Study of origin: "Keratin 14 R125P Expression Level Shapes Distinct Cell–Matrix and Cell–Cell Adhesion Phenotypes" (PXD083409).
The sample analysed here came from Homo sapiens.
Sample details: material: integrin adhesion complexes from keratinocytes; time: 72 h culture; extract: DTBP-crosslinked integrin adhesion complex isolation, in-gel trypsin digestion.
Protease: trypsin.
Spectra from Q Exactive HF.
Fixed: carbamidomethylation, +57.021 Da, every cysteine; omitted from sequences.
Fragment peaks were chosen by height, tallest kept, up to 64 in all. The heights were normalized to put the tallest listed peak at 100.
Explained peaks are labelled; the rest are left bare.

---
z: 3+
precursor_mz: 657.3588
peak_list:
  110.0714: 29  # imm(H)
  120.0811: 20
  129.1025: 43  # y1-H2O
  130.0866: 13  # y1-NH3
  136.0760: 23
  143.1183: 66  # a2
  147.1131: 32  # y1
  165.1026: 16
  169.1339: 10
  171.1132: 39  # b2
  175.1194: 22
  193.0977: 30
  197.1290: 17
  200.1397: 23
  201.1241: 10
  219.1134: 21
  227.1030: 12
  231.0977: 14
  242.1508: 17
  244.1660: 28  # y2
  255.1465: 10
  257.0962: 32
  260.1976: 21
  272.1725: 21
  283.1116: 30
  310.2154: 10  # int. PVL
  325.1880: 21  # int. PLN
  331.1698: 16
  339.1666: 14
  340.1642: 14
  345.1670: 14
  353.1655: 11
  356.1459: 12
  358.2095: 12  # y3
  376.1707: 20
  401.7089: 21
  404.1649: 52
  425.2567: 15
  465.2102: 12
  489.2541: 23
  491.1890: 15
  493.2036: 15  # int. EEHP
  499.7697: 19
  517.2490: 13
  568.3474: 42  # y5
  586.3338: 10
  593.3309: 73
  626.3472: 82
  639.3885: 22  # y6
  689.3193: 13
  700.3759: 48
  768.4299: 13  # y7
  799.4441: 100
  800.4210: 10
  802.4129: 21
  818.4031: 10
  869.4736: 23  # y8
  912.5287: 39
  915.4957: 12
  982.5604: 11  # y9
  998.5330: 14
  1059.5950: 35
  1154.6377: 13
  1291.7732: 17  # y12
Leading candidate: VAP[Oxidation]EEHPVLLTEAPLNPK
ID confidence: outside chance
Next best: VAPEEH[Oxidation]PVLLTEAPLNPK [outside chance]; VAPEEHP[Oxidation]VLLTEAPLNPK [outside chance]
Too few site-determining ions to place the modification firmly.